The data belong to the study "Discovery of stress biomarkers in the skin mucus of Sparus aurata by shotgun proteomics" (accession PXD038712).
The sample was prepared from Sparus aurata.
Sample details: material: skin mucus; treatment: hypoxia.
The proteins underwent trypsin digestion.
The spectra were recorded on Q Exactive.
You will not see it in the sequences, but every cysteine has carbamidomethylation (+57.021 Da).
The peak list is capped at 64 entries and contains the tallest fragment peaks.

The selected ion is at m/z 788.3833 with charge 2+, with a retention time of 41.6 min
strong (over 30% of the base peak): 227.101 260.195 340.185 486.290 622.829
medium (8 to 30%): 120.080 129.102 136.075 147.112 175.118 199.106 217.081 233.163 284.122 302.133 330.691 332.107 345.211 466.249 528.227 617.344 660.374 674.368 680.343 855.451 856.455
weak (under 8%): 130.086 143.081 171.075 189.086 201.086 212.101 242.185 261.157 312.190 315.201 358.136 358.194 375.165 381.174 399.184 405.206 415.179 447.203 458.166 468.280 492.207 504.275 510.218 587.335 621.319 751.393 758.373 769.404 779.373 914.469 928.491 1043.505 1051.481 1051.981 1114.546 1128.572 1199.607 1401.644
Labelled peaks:
ion	m/z
y1	175.118
a2	189.086
b2	217.081
b3	332.107
y3	405.206
y8^2+	466.249
y11^2+	622.829
y5	660.374
y12^2+	680.343
y6-NH3	758.373
precursor-H2O^2+	779.373
y7-H2O	856.455
y8-NH3	914.469
y9-NH3	1043.505
y10-NH3	1114.546
b13	1401.644
Peptide candidates:
#1 SEDLAEGVDVRTER	probable, 90%
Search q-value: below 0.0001
Taxon: Sparus aurata
Residues whose order the peaks leave open: S1-E2, L4-E6, G7-D9, V10-R11, T12-E13